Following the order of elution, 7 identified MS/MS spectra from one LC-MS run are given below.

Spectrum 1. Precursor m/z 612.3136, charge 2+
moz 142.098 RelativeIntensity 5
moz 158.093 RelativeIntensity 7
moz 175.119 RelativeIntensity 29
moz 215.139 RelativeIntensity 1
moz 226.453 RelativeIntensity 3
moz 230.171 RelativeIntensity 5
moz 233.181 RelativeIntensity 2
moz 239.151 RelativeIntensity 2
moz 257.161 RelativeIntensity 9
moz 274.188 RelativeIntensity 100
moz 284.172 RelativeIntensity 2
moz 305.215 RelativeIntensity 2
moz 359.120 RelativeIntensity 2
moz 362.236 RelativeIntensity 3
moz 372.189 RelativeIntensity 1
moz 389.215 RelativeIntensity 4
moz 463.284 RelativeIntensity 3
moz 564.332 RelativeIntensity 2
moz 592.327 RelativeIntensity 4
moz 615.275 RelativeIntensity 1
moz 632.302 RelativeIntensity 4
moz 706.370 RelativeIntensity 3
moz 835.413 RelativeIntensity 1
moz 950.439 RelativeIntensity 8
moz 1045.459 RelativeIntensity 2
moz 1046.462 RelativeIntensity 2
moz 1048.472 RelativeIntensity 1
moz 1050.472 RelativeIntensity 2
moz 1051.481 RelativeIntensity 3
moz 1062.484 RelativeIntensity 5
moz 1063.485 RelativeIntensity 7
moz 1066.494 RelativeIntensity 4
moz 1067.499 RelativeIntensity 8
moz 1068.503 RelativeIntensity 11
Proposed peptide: [+304.2071]-GTENEDVR
Conf.: 99%
Other contenders: none found
Labelled peaks:
mz,ion
175.119,y1
274.188,y2
389.215,y3
632.302,y5
362.236,b1
463.284,b2
592.327,b3
706.370,b4
835.413,b5
950.439,b6
158.093,y1-NH3
257.161,y2-NH3
372.189,y3-NH3
615.275,y5-NH3
564.332,a3
359.120,int(NED)
305.215,intact tag

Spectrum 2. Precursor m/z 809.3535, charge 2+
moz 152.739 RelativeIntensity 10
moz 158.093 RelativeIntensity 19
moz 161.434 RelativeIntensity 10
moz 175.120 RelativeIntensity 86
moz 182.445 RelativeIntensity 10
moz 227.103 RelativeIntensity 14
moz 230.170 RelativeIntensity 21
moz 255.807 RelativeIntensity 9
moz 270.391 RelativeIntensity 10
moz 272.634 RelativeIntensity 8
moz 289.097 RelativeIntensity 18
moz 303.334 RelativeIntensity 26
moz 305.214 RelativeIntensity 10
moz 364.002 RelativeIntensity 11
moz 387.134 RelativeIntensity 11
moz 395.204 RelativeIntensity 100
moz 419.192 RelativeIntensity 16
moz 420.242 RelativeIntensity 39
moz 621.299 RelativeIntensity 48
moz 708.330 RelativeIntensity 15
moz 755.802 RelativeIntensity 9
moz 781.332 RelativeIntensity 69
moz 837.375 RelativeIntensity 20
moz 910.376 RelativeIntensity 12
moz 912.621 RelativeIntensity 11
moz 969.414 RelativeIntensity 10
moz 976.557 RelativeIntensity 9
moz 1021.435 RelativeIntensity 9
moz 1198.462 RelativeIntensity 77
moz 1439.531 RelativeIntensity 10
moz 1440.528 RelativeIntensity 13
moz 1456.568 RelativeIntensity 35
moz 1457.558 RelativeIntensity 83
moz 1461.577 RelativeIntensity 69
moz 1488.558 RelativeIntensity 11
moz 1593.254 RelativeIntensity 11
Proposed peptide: [+304.2071]-DC[+57.0215]QEC[+57.0215]PEGYR
Conf.: 99%
Other contenders: none found
Labelled peaks:
mz,ion
175.120,y1
395.204,y3
621.299,y5
781.332,y6
910.376,y7
1198.462,y9
420.242,b1
708.330,b3
837.375,b4
158.093,y1-NH3
227.103,int(PE)
289.097,int(C[+57.0215]Q)
387.134,int(EC[+57.0215]P)
305.214,intact tag

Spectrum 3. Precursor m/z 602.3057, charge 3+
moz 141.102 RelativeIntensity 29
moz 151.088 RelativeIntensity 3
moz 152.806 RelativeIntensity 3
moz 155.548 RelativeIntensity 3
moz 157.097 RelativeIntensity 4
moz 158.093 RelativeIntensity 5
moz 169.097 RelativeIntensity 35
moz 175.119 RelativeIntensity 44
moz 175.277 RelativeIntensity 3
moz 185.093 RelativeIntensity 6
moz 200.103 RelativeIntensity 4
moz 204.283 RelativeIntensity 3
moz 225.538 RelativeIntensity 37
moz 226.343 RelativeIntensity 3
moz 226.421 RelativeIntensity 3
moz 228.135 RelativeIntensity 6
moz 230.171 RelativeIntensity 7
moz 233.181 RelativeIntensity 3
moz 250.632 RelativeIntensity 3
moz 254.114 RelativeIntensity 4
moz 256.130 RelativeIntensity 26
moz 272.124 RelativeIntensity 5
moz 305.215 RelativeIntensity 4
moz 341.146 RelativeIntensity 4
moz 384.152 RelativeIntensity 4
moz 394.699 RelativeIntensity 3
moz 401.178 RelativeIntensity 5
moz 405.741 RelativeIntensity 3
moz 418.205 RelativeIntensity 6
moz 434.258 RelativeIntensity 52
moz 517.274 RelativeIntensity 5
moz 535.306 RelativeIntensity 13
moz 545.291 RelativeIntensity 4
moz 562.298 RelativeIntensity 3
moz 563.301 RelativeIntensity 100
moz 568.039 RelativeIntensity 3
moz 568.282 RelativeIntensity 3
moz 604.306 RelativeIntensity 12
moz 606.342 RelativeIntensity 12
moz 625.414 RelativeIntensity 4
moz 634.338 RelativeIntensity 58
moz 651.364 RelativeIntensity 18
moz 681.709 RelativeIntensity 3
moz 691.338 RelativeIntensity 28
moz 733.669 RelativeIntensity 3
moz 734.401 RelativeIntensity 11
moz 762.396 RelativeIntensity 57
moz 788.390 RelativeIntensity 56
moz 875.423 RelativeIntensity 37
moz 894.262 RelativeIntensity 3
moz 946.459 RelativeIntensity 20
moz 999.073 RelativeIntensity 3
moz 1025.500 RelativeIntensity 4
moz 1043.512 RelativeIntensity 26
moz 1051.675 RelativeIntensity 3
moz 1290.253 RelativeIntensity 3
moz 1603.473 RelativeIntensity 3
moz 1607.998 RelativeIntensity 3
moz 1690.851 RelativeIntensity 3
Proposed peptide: [+304.2071]-EEAQPASPSSVQDR
Conf.: 99%
Other contenders: none found
Labelled peaks:
mz,ion
175.119,y1
418.205,y3
517.274,y4
604.306,y5
691.338,y6
788.390,y7
394.699,y7^2
875.423,y8
946.459,y9
1043.512,y10
434.258,b1
563.301,b2
634.338,b3
762.396,b4
158.093,y1-NH3
401.178,y3-NH3
1025.500,y10-H2O
545.291,b2-H2O
535.306,a2
606.342,a3
734.401,a4
141.102,int(PA-CO)
157.097,int(SP-CO)
169.097,int(PA)
185.093,int(SP)
200.103,int(AQ)
228.135,int(VQ)
254.114,int(SPS-H2O)
256.130,int(PAS)
272.124,int(SPS)
305.215,intact tag

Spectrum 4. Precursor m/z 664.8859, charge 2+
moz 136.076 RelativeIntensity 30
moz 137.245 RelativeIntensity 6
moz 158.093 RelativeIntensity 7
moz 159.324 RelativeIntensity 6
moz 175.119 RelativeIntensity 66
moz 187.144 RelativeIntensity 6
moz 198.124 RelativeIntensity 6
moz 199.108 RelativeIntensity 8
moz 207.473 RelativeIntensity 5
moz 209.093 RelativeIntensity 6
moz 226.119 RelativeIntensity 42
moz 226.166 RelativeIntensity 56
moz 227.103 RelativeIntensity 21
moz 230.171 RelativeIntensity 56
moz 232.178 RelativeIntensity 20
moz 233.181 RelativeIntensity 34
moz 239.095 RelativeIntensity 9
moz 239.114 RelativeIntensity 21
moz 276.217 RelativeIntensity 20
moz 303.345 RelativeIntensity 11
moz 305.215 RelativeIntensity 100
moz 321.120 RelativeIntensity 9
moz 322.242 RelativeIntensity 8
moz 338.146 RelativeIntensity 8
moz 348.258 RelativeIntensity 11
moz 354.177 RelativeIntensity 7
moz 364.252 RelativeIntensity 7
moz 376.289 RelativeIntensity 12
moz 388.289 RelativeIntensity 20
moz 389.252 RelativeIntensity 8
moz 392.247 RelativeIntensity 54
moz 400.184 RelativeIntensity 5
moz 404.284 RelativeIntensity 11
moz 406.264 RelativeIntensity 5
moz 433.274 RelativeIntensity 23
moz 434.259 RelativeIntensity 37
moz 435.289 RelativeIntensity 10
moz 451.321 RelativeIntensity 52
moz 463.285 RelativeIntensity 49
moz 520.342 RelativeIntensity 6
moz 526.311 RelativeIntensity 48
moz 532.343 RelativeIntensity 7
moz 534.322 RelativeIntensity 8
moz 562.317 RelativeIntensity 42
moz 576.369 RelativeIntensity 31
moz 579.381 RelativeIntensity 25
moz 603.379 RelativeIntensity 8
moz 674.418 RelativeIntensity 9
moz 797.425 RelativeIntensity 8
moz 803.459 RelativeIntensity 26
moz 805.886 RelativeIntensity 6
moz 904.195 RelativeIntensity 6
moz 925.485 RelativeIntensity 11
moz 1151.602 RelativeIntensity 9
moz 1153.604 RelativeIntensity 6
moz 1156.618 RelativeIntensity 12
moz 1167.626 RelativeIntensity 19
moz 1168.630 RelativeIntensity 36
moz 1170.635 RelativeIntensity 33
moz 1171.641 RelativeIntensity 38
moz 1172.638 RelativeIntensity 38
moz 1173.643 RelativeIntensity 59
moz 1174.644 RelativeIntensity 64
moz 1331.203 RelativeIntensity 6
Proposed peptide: [+304.2071]-VQAAEHTLR
Conf.: 99%
Other contenders: none found
Labelled peaks:
mz,ion
175.119,y1
389.252,y3
526.311,y4
797.425,y7
925.485,y8
404.284,b1
532.343,b2
603.379,b3
674.418,b4
803.459,b5
158.093,y1-NH3
376.289,a1
305.215,intact tag

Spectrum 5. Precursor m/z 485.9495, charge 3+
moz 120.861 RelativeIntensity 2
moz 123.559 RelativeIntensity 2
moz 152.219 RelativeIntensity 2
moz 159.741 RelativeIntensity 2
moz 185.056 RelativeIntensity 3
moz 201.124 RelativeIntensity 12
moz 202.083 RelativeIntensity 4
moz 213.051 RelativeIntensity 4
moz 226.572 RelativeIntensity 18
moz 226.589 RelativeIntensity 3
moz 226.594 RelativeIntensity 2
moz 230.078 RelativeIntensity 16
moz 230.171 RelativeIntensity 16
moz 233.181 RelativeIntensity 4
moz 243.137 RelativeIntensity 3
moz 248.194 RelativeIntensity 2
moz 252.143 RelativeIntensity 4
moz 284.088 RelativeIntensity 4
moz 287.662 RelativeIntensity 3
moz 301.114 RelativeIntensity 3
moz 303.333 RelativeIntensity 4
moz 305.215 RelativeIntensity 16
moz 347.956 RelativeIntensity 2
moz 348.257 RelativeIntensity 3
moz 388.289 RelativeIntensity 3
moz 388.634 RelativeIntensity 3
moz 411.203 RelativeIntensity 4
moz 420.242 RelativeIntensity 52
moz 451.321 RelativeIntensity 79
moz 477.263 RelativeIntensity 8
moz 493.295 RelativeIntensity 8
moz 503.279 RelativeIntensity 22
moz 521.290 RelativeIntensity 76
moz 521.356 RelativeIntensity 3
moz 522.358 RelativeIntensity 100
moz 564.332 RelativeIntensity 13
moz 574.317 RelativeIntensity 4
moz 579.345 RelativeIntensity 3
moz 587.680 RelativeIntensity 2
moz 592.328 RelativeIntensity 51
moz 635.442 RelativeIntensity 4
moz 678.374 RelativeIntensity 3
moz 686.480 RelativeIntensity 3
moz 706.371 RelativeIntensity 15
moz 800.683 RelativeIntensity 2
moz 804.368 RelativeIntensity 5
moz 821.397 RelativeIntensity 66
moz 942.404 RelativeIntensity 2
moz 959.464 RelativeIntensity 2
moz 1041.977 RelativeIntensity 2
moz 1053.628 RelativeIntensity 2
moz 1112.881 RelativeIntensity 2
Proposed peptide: [+304.2071]-DTANDLAK[+304.2071]
Conf.: 99%
Other contenders: none found
Labelled peaks:
mz,ion
451.321,y1
522.358,y2
635.442,y3
420.242,b1
521.290,b2
592.328,b3
706.371,b4
821.397,b5
503.279,b2-H2O
574.317,b3-H2O
804.368,b5-NH3
493.295,a2
564.332,a3
678.374,a4
202.083,int(ND-CO)
230.078,int(ND)
301.114,int(AND)
305.215,intact tag

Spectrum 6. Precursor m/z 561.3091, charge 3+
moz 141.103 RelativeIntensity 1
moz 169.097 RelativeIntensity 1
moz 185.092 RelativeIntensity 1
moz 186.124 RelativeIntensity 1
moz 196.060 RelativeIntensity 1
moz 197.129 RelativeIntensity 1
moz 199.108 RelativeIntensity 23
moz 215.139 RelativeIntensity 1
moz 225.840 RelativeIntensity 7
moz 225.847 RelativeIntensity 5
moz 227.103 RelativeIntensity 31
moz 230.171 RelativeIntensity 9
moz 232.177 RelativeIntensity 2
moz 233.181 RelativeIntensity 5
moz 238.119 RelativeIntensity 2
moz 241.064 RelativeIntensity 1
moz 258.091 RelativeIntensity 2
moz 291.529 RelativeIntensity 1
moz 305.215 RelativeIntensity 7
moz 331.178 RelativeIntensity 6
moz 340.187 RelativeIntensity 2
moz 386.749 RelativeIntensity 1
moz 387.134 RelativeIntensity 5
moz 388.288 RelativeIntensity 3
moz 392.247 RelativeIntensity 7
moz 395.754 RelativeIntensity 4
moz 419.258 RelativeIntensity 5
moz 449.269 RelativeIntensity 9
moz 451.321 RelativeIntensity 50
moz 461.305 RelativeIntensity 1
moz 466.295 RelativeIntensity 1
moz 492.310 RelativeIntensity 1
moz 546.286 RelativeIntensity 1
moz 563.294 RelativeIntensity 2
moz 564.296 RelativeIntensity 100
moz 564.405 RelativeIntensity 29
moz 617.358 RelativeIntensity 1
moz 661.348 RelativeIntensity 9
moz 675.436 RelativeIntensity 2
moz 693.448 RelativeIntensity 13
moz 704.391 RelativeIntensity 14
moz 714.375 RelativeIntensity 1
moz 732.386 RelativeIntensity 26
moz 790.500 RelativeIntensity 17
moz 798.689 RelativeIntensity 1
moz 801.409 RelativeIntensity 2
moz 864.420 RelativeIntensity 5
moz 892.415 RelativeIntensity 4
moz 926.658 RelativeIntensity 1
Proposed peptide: [+304.2071]-SGDPAC[+57.0215]PEIK[+304.2071]
Conf.: 99%
Other contenders: none found
Labelled peaks:
mz,ion
451.321,y1
564.405,y2
693.448,y3
790.500,y4
395.754,y4^2
392.247,b1
449.269,b2
564.296,b3
661.348,b4
732.386,b5
892.415,b6
675.436,y3-H2O
386.749,y4-H2O^2
546.286,b3-H2O
714.375,b5-H2O
704.391,a5
864.420,a6
141.103,int(PA-CO)
169.097,int(PA)
199.108,int(PE-CO)
227.103,int(PE)
258.091,int(C[+57.0215]P)
340.187,int(PEI)
387.134,int(C[+57.0215]PE)
305.215,intact tag

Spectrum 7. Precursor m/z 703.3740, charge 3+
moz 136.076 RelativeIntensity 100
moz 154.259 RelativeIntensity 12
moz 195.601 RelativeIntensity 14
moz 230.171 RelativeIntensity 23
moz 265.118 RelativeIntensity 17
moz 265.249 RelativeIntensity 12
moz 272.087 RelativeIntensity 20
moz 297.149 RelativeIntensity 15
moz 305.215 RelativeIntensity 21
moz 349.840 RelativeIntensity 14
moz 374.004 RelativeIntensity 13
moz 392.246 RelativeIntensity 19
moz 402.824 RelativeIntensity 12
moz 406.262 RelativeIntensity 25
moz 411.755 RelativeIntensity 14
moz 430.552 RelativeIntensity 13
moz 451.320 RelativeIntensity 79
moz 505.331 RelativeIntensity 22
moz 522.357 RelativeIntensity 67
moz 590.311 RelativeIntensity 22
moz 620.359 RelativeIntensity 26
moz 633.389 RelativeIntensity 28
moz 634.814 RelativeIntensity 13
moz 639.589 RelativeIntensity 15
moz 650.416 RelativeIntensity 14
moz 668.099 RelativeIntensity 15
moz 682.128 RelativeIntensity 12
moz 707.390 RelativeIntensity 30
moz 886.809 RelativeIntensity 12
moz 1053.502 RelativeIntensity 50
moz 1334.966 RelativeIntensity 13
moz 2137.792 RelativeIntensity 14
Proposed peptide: [+304.2071]-SIDSSDSGIYEQAK[+304.2071]
Conf.: 99%
Other contenders: none found
Labelled peaks:
mz,ion
451.320,y1
522.357,y2
650.416,y3
392.246,b1
505.331,b2
620.359,b3
707.390,b4
1053.502,b8
633.389,y3-NH3
136.076,imm. Y
305.215,intact tag

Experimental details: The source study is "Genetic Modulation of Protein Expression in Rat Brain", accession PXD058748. Sample source (organism): Rattus norvegicus. The sample: material: whole brain. The proteins had been digested by trypsin. Instrument = Orbitrap Fusion; fragmentation = HCD.